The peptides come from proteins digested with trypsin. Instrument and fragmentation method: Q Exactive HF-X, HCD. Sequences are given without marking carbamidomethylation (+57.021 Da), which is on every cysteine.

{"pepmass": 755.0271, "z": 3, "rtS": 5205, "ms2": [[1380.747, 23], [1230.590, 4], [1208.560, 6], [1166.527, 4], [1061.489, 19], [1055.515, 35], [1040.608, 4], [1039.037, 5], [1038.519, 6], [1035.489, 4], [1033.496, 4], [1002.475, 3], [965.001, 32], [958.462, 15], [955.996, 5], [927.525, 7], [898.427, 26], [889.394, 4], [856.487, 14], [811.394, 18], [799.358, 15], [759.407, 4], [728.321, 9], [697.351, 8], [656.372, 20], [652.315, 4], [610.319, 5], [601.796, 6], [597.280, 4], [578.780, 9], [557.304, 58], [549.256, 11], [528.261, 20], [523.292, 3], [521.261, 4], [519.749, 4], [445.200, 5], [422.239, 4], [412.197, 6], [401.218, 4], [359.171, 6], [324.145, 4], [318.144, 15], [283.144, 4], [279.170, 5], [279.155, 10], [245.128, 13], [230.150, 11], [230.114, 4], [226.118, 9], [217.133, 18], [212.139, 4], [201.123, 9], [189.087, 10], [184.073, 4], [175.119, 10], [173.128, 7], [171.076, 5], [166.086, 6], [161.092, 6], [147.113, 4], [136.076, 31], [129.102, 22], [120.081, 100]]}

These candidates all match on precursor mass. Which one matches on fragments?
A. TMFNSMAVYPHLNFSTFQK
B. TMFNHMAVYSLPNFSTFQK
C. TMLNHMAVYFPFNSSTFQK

Answer C: TMLNHMAVYFPFNSSTFQK. Series b and y, matched ions: 4 for A, 4 for B and 16 for C.

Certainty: 99%
Peak labels: 120.081 imm. F; 129.102 y1-H2O; 136.076 imm. Y; 147.113 y1; 217.133 internal FP-CO; 245.128 internal FP; 359.171 internal PFN; 422.239 y3; 519.749 y9-NH3 2+; 523.292 y4; 528.261 y9 2+; 597.280 b5; 601.796 y10 2+; 610.319 y5; 697.351 y6; 728.321 b6; 799.358 b7; 811.394 y7; 898.427 b8; 958.462 y8; 1033.496 a9; 1055.515 y9; 1061.489 b9; 1208.560 b10
Likely co-fragmented peptide: TSFPQWHPQDLATVVPGLDR (3+, m/z 755.39): 175.119 y1; 189.087 b2; 557.304 y5; 656.372 y6; 856.487 y8; 927.525 y9; 1040.608 y10; 1380.747 y13